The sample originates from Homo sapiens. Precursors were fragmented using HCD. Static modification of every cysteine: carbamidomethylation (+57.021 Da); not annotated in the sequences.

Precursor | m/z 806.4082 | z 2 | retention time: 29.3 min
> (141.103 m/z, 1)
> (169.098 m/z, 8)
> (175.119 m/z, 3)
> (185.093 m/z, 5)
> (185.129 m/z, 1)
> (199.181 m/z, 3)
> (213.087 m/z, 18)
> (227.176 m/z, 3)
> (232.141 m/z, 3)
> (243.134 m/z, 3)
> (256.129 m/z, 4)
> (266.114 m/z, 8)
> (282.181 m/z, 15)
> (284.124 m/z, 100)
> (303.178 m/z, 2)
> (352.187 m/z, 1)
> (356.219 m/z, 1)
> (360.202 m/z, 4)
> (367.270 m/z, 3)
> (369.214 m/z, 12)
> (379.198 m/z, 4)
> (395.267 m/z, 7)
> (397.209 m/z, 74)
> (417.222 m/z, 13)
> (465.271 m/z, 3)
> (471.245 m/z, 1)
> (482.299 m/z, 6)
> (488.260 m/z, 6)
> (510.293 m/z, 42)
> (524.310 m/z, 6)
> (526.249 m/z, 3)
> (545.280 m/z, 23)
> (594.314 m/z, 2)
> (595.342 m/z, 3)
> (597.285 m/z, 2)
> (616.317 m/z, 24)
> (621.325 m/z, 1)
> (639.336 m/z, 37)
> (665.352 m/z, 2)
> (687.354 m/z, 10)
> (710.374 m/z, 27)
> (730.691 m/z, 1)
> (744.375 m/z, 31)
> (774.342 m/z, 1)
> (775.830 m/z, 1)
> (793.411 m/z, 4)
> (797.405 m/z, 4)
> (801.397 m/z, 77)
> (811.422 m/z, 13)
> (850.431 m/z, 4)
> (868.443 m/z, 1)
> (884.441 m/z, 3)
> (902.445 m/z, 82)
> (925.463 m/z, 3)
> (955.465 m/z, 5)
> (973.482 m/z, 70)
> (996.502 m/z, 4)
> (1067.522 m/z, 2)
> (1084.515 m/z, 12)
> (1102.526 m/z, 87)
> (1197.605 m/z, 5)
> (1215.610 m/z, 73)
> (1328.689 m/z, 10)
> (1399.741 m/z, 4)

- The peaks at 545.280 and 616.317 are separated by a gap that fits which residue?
  For a gap of 71.037, the match is alanine (A), with residue mass 71.037.

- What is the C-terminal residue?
  Arginine, written R.

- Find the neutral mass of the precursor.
  1610.802 Da [(m/z − 1.00728) × 2].

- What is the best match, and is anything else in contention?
  DPALLEATGGAAGAGGAGR - secure, 99%

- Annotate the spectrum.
  y1 at 175.119, y2 at 232.141, y3 at 303.178, y4 at 360.202, y5 at 417.222, y6 at 488.260, y7 at 545.280, y8 at 616.317, y9 at 687.354, y10 at 744.375, y11 at 801.397, y12 at 902.445, y13 at 973.482, y14 at 1102.526, y15 at 1215.610, y16 at 1328.689, y17 at 1399.741, b2 at 213.087, b3 at 284.124, b4 at 397.209, b5 at 510.293, b6 at 639.336, b7 at 710.374, b8 at 811.422, b9 at 868.443, b10 at 925.463, b11 at 996.502, y12-H2O at 884.441, y13-H2O at 955.465, y14-H2O at 1084.515, y15-H2O at 1197.605, b3-H2O at 266.114, b4-H2O at 379.198, b6-H2O at 621.325, b8-H2O at 793.411, b9-H2O at 850.431, a2 at 185.093, a3 at 256.129, a4 at 369.214, a5 at 482.299, precursor-H2O++ at 797.405, internal PA-CO at 141.103, internal PA at 169.098, internal AL at 185.129, internal LL-CO at 199.181, internal LL at 227.176, internal LE at 243.134, internal PAL at 282.181, internal LLE at 356.219, internal PALL at 395.267, internal PALLE at 524.310